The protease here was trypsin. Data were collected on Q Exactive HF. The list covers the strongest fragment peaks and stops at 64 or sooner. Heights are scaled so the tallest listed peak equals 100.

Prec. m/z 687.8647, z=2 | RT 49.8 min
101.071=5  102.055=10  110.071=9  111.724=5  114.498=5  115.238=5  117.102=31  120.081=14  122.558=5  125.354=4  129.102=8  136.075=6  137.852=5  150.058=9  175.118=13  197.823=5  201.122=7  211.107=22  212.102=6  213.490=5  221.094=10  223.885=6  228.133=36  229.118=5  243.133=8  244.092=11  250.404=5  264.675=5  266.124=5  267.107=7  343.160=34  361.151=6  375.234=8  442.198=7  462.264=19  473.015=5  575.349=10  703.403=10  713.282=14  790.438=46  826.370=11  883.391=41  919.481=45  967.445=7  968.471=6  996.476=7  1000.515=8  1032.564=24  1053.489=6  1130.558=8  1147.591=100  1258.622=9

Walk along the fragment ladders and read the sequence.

From precursor m/z 687.8647 and charge 2+, the neutral mass comes to 1373.715 Da.

We read the y series from the C-terminus, starting from water plus a proton (19.018):
y1 175.118: +156.100 = R
y3 375.234: +200.116 = perhaps L/I + S, or T + V (order unknown)
y4 462.264: +87.030 = S
y5 575.349: +113.085 = L/I
y6 703.403: +128.054 = Q
y7 790.438: +87.035 = S
y8 919.481: +129.043 = E
y9 1032.564: +113.083 = L/I
y10 1147.591: +115.027 = D
MH+ minus the last y ion: 227.13 = perhaps A + R, or L/I + N, or Q + V (order unknown)

Take a proton (1.007) as the start and read the b series from the N-terminus:
b2 228.133: +227.126 = perhaps A + R, or L/I + N, or Q + V (order unknown)
b3 343.160: +115.027 = D

Putting the steps together: <227.126>DLESQLS<200.116>R. This is not a full sequence. Any L could be I.

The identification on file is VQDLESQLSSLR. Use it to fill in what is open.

VQ accounts for the 227.126 gap (calc. 227.127).
SL accounts for the 200.116 gap (calc. 200.116).
Its calculated mass is 1373.715 Da, and the precursor gives 1373.715.

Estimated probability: 99%
Labelled peaks: 101.071 = immonium Q, 102.055 = immonium E, 175.118 = y1, 201.122 = internal-LS, 211.107 = b2-NH3, 228.133 = b2, 229.118 = internal-DL, 243.133 = internal-LE, 244.092 = internal-QD, 343.160 = b3, 375.234 = y3, 462.264 = y4, 575.349 = y5, 703.403 = y6, 790.438 = y7, 919.481 = y8, 1032.564 = y9, 1130.558 = y10-NH3, 1147.591 = y10, 1258.622 = y11-NH3